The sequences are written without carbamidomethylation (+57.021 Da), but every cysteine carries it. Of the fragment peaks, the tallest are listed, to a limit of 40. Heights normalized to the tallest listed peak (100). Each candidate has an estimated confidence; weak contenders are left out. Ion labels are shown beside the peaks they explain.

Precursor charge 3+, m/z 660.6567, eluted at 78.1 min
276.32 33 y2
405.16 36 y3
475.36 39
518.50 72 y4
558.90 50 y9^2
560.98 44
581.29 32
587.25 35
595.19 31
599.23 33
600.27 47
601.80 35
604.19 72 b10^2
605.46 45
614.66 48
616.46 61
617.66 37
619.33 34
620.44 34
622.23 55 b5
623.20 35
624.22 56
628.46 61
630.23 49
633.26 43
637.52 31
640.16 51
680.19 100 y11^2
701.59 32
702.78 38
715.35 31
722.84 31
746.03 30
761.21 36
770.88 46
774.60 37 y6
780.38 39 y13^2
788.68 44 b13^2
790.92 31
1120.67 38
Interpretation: EYEAELETQLQQIETR (firm, 99%)
Modified residues: none
Formula: C84H134N22O33
Calculated monoisotopic mass: 1978.9484 Da
Precursor mass error: -0.0 ppm
Matched intensity: 31%
Bonds covered: 7 of 15
Protein's organism: Homo sapiens
Precursor neutral mass: 1978.948 Da
Order not shown by the fragments: E1-E3, A4-E5, L6-E7, T8-L10, T15-R16

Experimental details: The sample derives from Homo sapiens. Sample conditions: strain: 38HK (HPV38 E6/E7-transformed keratinocytes); material: nuclear protein extract; extract: tandem affinity purification (IgG then calmodulin). Proteins were cut into peptides with trypsin. Spectra were acquired by CID fragmentation; the instrument was LTQ Orbitrap Elite. MS2 resolution: low (0.5 m/z tolerance).